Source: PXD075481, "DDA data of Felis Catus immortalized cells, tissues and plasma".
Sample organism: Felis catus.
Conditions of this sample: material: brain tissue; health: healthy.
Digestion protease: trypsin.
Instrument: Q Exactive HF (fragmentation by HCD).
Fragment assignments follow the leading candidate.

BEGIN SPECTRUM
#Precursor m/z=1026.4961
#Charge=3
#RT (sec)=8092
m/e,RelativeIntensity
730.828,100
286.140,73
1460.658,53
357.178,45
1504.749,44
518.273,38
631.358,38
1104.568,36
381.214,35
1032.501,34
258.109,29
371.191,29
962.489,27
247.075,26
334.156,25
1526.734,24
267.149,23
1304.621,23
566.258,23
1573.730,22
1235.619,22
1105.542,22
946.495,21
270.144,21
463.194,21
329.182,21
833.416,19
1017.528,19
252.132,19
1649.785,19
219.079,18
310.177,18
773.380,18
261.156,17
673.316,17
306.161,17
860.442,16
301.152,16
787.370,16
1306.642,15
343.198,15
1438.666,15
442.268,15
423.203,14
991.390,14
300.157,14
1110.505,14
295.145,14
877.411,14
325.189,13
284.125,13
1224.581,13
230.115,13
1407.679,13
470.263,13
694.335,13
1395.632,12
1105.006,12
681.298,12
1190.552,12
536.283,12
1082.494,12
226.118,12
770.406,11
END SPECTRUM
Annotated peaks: 219.08 = int(MS) | 230.12 = int(TQ) | 252.13 = int(PTA-H2O) | 258.11 = int(ADA) | 270.14 = int(PTA) | 286.14 = b3+ | 300.16 = int(DAL) | 301.15 = int(TQA) | 310.18 = y2+ | 325.19 = int(LTQ-H2O) | 329.18 = a4+ | 343.20 = int(LTQ) | 357.18 = b4+ | 371.19 = int(ADAL) | 381.21 = y3+ | 442.27 = a5+ | 470.26 = b5+ | 518.27 = y4+ | 631.36 = y5+ | 673.32 = b13++ | 730.83 = b14++ | 770.41 = b8+ | 787.37 = b15++ | 833.42 = y7+ | 877.41 = b17-H2O++ | 946.50 = y8+ | 1017.53 = y9+ | 1104.57 = y10+ | 1105.01 = y20++ | 1235.62 = y11+ | 1304.62 = y24++ | 1306.64 = y12+ | 1460.66 = b14+ | 1504.75 = y14+ | 1573.73 = b15+
Shortlist: {"VADALTQAVAHMDDLPTAMSALSDLHAYK, carrying a sodium ion in place of a proton (+21.982 Da) at an undetermined site": "probable"}